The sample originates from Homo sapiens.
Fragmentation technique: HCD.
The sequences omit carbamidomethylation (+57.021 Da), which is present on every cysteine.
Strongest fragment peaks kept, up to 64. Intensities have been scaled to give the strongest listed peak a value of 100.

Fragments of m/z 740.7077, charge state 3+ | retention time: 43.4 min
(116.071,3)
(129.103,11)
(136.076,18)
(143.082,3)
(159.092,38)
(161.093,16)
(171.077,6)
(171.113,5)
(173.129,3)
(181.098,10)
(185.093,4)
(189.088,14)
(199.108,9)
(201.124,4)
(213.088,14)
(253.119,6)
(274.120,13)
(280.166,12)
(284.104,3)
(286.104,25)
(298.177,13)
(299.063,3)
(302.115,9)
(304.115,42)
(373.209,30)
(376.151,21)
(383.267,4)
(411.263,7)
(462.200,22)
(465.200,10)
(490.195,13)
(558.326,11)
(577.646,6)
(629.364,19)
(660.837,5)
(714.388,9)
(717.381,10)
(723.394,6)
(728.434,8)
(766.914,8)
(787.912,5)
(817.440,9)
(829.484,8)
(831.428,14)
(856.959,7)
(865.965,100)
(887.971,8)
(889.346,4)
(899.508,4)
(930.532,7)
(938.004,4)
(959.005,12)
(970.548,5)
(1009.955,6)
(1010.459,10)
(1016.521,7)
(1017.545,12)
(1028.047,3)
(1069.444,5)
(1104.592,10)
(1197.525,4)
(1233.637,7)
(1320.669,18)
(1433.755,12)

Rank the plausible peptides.
1. TSDWPTVLSESSTTVAGKPEK [near certain]

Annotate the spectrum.
129.103: y1-H2O, 159.092: Imm-W, 161.093: a2, 171.077: b2-H2O, 171.113: VA internal, 173.129: TV-CO internal, 181.098: PT-H2O internal, 189.088: b2, 199.108: PT internal, 201.124: TV internal, 274.120: DW-CO internal, 280.166: PTV-H2O internal, 286.104: b3-H2O, 298.177: PTV internal, 302.115: DW internal, 304.115: b3, 373.209: y3, 411.263: PTVL internal, 462.200: a4, 490.195: b4, 558.326: y5, 629.364: y6, 660.837: y13 2+, 717.381: y14 2+, 728.434: y7, 766.914: y15 2+, 817.440: y16 2+, 829.484: y8, 856.959: y17-H2O 2+, 865.965: y17 2+, 930.532: y9, 959.005: y18 2+, 1016.521: y19 2+, 1104.592: y11, 1233.637: y12, 1320.669: y13, 1433.755: y14

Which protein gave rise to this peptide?
Spindlin interactor and repressor of chromatin-binding protein (SPINDOC, Q9BUA3), residues 357 to 377.

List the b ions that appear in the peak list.
b2, b3 and b4.